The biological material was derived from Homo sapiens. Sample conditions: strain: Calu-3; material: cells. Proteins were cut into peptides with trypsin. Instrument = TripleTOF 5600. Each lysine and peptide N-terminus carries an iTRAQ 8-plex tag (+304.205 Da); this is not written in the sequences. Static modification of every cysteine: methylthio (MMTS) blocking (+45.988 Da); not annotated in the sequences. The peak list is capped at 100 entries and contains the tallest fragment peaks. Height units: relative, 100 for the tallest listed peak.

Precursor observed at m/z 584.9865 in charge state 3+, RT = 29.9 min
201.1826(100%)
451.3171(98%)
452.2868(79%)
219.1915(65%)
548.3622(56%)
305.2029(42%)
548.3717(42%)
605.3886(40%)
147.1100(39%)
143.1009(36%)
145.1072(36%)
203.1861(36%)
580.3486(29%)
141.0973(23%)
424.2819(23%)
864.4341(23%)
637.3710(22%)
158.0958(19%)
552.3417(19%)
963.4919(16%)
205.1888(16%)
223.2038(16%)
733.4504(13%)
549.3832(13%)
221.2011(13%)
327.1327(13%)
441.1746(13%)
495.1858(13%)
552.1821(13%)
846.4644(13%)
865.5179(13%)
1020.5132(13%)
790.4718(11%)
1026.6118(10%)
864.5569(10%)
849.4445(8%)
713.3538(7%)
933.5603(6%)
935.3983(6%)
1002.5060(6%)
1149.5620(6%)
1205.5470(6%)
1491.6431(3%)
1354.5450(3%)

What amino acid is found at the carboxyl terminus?
K = lysine.

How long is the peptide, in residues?
Peptide length = 11 residues.

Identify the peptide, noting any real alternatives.
FQGPDNGQGPK
Estimated probability: 99%
Other contenders: -

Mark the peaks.
internal PDN 327.1327
a1 424.2819
y1 451.3171
b1 452.2868
y2 548.3717
a2 552.3417
b2 580.3486
y3 605.3886
b3 637.3710
y4 733.4504
y5 790.4718
b5 849.4445
b6 963.4919
b7-H2O 1002.5060
b7 1020.5132

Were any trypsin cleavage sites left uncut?
None present.

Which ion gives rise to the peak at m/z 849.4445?
The ion b5 gives the peak at m/z 849.4445; it corresponds to the first 5 residues (FQGPD), charge 1+.